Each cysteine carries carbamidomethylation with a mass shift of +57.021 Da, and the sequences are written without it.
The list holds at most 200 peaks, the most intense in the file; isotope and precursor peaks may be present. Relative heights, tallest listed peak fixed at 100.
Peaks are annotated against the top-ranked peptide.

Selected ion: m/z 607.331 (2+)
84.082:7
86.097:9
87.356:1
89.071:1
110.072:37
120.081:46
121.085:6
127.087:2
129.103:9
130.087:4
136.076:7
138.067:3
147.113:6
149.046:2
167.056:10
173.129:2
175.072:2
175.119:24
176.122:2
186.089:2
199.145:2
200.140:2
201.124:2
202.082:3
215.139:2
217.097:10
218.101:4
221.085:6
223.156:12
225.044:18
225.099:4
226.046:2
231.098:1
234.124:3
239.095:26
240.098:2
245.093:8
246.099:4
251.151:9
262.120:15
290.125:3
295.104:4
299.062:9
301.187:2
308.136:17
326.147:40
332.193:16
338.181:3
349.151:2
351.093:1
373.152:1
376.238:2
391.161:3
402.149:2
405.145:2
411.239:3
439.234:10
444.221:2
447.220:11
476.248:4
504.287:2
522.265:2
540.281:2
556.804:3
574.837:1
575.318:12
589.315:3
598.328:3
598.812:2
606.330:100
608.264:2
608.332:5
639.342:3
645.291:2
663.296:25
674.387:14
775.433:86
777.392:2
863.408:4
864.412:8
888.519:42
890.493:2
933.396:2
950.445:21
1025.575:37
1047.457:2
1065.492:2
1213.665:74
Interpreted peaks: 175.119 = y1; 476.248 = y4; 575.318 = y5; 674.387 = y6; 775.433 = y7; 888.519 = y8; 1025.575 = y9; 556.804 = y10(2+); 326.147 = b3; 439.234 = b4; 540.281 = b5; 639.342 = b6; 504.287 = y9-18(2+); 308.136 = b3-18; 522.265 = b5-18; 411.239 = a4; 598.328 = precursor-18(2+); 598.812 = precursor-17(2+); 1213.665 = precursor; 173.129 = int TV-28; 199.145 = int VV; 201.124 = int TV; 215.139 = int IT; 223.156 = int HI-28; 225.099 = int SH; 251.151 = int HI; 338.181 = int SHI; 86.097 = imm(L/I); 110.072 = imm(H); 176.122 = y1+i
Proposed peptide: TSHITVVVSDR
Assignment confidence: 99%
Modified residues: none
Molecular formula: C51H88N16O18
Matched intensity: 50%
Bonds covered: 8 of 10
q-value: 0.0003
Organism: Enterobacter cloacae
Observed mass: 1212.647 Da

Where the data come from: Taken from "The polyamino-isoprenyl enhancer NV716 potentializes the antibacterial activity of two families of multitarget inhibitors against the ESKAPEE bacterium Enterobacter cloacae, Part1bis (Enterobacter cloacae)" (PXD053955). The material is from Enterobacter cloacae. Experimental condition: strain: ATCC 23355; material: cell lysate; extract: streptavidin enrichment of click-labelled proteins. The proteins were cleaved with trypsin. Data were collected on Q Exactive Plus. Processing: isotope clusters collapsed and converted to charge 1; other peaks left as measured.